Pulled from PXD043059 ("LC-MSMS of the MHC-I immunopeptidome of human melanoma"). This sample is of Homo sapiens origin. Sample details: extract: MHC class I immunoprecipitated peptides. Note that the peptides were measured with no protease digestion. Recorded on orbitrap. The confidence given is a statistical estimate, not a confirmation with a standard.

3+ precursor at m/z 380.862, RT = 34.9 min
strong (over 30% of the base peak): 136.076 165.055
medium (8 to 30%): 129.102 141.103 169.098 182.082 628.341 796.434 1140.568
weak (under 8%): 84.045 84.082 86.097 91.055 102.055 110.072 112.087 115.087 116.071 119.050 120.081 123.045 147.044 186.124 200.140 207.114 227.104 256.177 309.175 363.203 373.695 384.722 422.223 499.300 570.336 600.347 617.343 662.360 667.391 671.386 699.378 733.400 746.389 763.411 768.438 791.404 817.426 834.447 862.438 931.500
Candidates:
1. RVKDEPAYY [99%]
Chemical formula: C52H77N13O16
Theoretical neutral mass: 1139.5611 Da
Explained intensity: 60%
Backbone bonds with an ion: 6 of 8
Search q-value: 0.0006
Source protein: Lysine-specific demethylase 6B (KDM6B, O15054)
Protein positions: 1566-1574
Neutral mass: 1139.564 Da
Order not fixed by the main ion series: R1-V2, K3-D4
Peaks accounted for: 84.045 (imm E-H2O); 84.082 (imm K-NH3); 102.055 (imm E); 112.087 (imm R-NH3); 120.081 (b2-NH3²⁺); 136.076 (imm Y); 141.103 (int PA-CO); 169.098 (int PA); 182.082 (y1); 227.104 (int EP); 256.177 (b2); 363.203 (b6²⁺); 499.300 (b4); 600.347 (a5); 628.341 (b5); 768.438 (a7); 796.434 (b7); 1140.568 (prec)